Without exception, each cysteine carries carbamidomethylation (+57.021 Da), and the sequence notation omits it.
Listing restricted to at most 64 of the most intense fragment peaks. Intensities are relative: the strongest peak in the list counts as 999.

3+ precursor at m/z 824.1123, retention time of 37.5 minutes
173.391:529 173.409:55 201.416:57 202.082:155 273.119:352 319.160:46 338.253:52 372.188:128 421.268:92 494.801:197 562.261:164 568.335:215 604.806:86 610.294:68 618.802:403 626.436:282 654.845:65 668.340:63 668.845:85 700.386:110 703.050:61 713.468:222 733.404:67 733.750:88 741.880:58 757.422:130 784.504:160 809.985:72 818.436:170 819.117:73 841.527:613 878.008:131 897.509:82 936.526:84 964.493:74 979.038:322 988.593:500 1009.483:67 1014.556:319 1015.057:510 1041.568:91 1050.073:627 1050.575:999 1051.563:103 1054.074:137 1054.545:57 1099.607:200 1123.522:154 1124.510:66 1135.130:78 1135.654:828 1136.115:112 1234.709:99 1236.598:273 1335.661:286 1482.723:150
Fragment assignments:
1050.575,y20++ 13C
1135.654,y10
1050.073,y20++
841.527,y8
1015.057,y19++ 13C
988.593,y9
618.802,b13++
273.119,b3
979.038,y18++
1014.556,y19++
1335.661,b14
626.436,y5
1236.598,b13
713.468,y6
568.335,y10++
1099.607,y21++
494.801,y9++
818.436,prec-NH3+++
562.261,b12++
784.504,y7
202.082,b2
1123.522,b12
1482.723,b15
878.008,y16++
372.188,b4
421.268,y8++
1041.568,y20-NH3++
668.845,b14++ 13C
1135.130,y22++
610.294,b13-NH3++
733.404,y21+++
668.340,b14++
Likeliest peptide: SNAVAASDHGVNLVFFGASPILRK [99%]
PTMs: none; Matched intensity: 79%; Bonds covered: 14 of 23; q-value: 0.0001; Observed mass: 2469.315 Da; Order not fixed by the main ion series: S1-N2, S7-D8, H9-N12, P20-K24

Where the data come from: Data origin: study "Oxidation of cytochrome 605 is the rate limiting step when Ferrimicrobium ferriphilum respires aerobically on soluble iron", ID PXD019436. Material from Ferrimicrobium acidiphilum DSM 19497 was analysed. Sample details: run type: fraction series; strain: DSM 19497; material: cells; fraction: basic reverse phase fraction 04. The digest was prepared with trypsin. Acquisition details: instrument Orbitrap Fusion, fragmentation HCD.